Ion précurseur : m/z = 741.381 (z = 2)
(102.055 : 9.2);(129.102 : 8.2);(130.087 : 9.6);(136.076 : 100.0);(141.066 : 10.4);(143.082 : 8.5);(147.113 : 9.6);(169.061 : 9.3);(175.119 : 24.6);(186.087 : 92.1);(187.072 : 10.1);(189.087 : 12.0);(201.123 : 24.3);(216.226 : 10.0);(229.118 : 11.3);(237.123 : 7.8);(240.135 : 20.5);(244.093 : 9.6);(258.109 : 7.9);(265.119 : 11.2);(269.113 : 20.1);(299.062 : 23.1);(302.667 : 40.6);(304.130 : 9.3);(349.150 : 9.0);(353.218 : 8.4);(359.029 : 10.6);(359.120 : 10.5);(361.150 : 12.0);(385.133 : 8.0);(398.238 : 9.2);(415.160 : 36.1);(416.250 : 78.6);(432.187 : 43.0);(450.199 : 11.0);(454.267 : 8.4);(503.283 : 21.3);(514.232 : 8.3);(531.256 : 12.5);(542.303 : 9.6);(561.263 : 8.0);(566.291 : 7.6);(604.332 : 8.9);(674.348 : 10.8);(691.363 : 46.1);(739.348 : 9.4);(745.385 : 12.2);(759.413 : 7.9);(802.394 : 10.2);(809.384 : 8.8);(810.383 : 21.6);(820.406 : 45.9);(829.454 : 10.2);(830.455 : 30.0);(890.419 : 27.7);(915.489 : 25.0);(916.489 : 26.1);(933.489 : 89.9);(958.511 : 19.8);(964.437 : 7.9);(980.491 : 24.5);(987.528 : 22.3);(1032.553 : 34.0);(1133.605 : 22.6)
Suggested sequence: ANYTVLESTSPTAK (0.99)
Modifications: none | Elemental formula: C64H104N16O24 | Theoretical neutral mass: 1480.7409 Da | Intensity explained: 55% | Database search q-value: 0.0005
Identified fragments:
Imm-Y: 136.08
b2: 186.09
y9: 933.49
y4: 416.25
y7: 691.36
y8: 820.41
b4-H2O: 432.19
y10: 1032.55
y2-NH3: 201.12
y11: 1133.61
y5: 503.28
b5-H2O: 531.26
internal-ST: 189.09
internal-YT: 265.12
b4: 450.20
y8-H2O: 802.39
y1: 147.11
y1-NH3: 130.09
b2-NH3: 169.06
Imm-E: 102.06
y4-H2O: 398.24
b3: 349.15
y6: 604.33
y1-H2O: 129.10
internal-YT-CO: 237.12

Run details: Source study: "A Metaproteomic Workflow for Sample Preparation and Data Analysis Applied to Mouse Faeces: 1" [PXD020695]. Faecal microbial cells extracted in phosphate/Tween buffer, SDS lysis with bead beating, acetone/methanol precipitation, LysC/trypsin digestion, C18 StageTips; EASY-nLC 1200 with 20 cm C18 column, 113 min gradient, Q Exactive HF top-12 DDA with HCD. Sample details: organism: mouse gut metagenome; material: faeces. The proteins had been digested by trypsin. Data were collected with HCD fragmentation on Q Exactive HF.